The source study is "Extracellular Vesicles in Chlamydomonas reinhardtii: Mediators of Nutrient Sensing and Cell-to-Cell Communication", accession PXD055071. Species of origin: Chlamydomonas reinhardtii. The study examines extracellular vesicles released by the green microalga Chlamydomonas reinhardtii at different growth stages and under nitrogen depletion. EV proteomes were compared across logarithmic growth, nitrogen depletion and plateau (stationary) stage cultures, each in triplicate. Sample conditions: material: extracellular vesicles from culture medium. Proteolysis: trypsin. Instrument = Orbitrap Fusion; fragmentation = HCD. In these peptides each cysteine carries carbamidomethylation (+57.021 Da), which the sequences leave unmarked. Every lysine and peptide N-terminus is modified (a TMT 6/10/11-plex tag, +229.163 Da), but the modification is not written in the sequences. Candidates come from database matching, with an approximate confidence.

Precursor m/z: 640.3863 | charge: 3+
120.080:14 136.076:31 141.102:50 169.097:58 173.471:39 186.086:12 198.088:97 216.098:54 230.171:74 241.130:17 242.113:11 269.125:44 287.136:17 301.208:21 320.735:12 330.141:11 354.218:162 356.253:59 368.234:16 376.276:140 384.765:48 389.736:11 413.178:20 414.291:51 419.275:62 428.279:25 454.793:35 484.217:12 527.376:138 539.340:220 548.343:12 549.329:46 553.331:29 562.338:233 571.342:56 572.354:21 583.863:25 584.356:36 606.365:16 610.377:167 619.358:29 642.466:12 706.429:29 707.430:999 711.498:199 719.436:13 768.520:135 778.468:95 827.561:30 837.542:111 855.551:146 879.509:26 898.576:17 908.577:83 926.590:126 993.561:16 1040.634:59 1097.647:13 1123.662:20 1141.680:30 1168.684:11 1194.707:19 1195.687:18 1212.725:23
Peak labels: 136.076 [Imm-Y], 141.102 [internal AP-CO], 169.097 [internal AP], 186.086 [internal AN], 198.088 [internal NT-H2O], 216.098 [internal NT], 230.171 [whole tag], 269.125 [internal ANT-H2O], 287.136 [internal ANT], 301.208 [b(1)], 330.141 [internal GSAN], 354.218 [y(4)^2], 376.276 [y(1)], 389.736 [y(5)^2], 414.291 [b(2)], 527.376 [b(3)], 539.340 [y(2)], 610.377 [y(3)], 707.430 [y(4)], 711.498 [b(5)], 768.520 [b(6)], 778.468 [y(5)], 827.561 [a(7)], 837.542 [b(7)-H2O], 855.551 [b(7)], 879.509 [y(6)], 908.577 [b(8)-H2O], 926.590 [b(8)], 993.561 [y(7)], 1040.634 [b(9)], 1123.662 [b(10)-H2O], 1141.680 [b(10)], 1194.707 [b(11)-H2O], 1195.687 [b(11)-NH3], 1212.725 [b(11)]
Potential peptides:
1. ALLLAGSANTAPAYK (near certain, 99%)
Modified residues: only the fixed ones
Molecular formula: C82[13C]8H149N19[15N]2O24
Calculated mass: 1918.1293 Da
Mass error: +4.0 ppm
Share of listed intensity explained: 78%
Bonds covered: 13 of 14
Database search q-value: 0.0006
Observed mass: 1918.137 Da
Cleavage: one end was not made by the enzyme
Residues the ladder does not order: L4-A5